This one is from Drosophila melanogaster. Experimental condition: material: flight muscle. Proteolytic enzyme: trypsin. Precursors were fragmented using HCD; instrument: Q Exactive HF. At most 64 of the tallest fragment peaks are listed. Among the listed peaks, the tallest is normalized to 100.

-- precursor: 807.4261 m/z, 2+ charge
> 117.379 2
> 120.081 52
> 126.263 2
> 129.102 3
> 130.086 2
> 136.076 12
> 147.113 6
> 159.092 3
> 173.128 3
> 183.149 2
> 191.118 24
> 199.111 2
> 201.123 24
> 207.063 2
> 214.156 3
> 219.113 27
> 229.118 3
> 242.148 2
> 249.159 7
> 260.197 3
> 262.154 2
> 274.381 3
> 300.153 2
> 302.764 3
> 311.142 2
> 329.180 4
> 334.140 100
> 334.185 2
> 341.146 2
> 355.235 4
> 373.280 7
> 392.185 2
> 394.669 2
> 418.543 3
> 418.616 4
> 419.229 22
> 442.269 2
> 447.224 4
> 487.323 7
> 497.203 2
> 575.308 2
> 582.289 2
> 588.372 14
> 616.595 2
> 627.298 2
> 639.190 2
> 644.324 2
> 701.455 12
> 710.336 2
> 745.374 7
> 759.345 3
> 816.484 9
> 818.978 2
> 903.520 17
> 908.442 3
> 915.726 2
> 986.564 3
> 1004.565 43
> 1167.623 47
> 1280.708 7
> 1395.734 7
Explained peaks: 120.081 is F immonium | 129.102 is y1-H2O | 130.086 is y1-NH3 | 136.076 is Y immonium | 147.113 is y1 | 191.118 is a2 | 201.123 is internal DI-CO | 219.113 is b2 | 229.118 is internal DI | 260.197 is y2 | 300.153 is internal ADI | 329.180 is internal ITN | 334.140 is b3 | 373.280 is y3 | 419.229 is a4 | 442.269 is internal ITNL | 447.224 is b4 | 487.323 is y4 | 575.308 is y10-H2O 2+ | 588.372 is y5 | 701.455 is y6 | 816.484 is y7 | 903.520 is y8 | 1004.565 is y9 | 1167.623 is y10 | 1280.708 is y11 | 1395.734 is y12
Top candidate: FADIYTSDITNLLK (0.99)
Modifications: none
Calculated mass: 1612.8348 Da
Mass error: +1.7 ppm
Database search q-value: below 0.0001
Measured neutral mass: 1612.838 Da
Order not shown by the fragments: F1-A2